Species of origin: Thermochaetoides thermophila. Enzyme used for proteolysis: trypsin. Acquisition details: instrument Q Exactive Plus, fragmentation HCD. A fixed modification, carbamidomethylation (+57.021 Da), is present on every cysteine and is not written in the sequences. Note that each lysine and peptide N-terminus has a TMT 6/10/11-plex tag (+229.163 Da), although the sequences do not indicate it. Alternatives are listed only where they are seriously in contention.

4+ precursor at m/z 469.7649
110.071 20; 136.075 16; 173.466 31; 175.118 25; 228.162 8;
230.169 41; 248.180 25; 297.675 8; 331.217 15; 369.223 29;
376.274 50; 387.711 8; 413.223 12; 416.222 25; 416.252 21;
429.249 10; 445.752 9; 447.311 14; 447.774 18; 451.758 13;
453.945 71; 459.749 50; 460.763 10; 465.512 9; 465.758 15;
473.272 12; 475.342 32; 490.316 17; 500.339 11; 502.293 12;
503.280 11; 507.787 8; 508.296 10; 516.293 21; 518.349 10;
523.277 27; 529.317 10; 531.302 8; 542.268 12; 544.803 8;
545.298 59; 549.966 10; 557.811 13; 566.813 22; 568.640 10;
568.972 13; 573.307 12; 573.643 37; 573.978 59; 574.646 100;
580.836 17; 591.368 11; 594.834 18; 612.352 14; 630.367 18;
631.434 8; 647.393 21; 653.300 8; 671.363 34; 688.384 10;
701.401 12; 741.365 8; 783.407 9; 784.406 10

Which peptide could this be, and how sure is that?
EKDNSGVYRPPR
Certainty: very high

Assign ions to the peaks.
[(175.12, "y1"), (369.22, "y3"), (688.38, "y5"), (523.28, "y9++"), (416.25, "b3++"), (473.27, "b4++"), (545.30, "b6++"), (594.83, "b7++"), (503.28, "b9+++"), (508.30, "y4-NH3"), (671.36, "y5-NH3"), (507.79, "b5-H2O++"), (331.22, "a1"), (465.51, "prec-NH3++++"), (516.29, "int(VYRP)"), (136.08, "Imm-Y"), (230.17, "intact tag"), (465.76, "prec-NH3++++ isotope")]